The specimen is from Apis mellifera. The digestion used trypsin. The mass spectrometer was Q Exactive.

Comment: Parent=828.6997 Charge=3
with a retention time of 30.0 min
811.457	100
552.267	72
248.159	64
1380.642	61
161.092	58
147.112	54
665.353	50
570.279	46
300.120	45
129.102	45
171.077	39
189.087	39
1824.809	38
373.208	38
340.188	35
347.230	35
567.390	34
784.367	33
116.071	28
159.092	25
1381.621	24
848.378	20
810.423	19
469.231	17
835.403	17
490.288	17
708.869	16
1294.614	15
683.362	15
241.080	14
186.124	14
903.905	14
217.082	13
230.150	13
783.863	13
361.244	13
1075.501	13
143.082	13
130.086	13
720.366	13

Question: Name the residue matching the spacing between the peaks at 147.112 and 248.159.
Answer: The step is 101.047; threonine (T) has residue mass 101.048 and matches it.

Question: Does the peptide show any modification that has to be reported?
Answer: Yes, as follows: carbamidomethylation on C16.

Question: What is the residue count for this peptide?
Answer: Peptide length = 21 residues.

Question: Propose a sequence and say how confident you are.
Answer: TSEENVEEWSSENKDC(+57.02)NVVTK - very high, 99%

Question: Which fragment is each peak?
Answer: 147.112 y1; 248.159 y2; 347.230 y3; 720.366 y6; 835.403 y7; 1380.642 y12; 783.863 y13++; 848.378 y14++; 1824.809 y15; 189.087 b2; 129.102 y1-H2O; 130.086 y1-NH3; 230.150 y2-H2O; 116.071 y2-NH3++; 903.905 y15-H2O++; 171.077 b2-H2O; 300.120 b3-H2O; 161.092 a2; 217.082 int. SE; 159.092 imm(W)